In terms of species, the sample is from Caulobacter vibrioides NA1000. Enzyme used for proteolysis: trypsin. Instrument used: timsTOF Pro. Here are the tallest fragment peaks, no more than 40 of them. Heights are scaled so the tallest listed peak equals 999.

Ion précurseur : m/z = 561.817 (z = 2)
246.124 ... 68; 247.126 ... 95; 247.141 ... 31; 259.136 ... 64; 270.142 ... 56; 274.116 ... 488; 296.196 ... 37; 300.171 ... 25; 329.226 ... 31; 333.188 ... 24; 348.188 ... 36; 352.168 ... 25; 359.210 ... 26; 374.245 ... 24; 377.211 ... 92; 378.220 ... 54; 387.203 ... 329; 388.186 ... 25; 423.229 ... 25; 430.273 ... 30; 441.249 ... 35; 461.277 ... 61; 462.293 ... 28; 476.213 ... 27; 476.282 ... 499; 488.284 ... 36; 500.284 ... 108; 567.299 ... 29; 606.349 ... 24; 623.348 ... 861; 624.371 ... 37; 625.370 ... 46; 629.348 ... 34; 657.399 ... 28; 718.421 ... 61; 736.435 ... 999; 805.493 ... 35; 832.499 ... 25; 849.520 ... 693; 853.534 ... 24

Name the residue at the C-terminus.
R = arginine.

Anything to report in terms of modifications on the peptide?
No reportable modification.

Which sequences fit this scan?
SWLLFVTTR, 0.99

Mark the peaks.
736.435 (y6) | 623.348 (y5) | 849.520 (y7) | 476.282 (y4) | 274.116 (b2) | 387.203 (b3) | 500.284 (b4) | 377.211 (y3) | 246.124 (a2) | 259.136 (y2-17) | 461.277 (int(LFVT)) | 718.421 (y6-18) | 348.188 (int(FVT)) | 629.348 (b5-18) | 247.141 (int(FV)) | 359.210 (a3) | 300.171 (int(WL)) | 832.499 (y7-17) | 374.245 (int(LLF))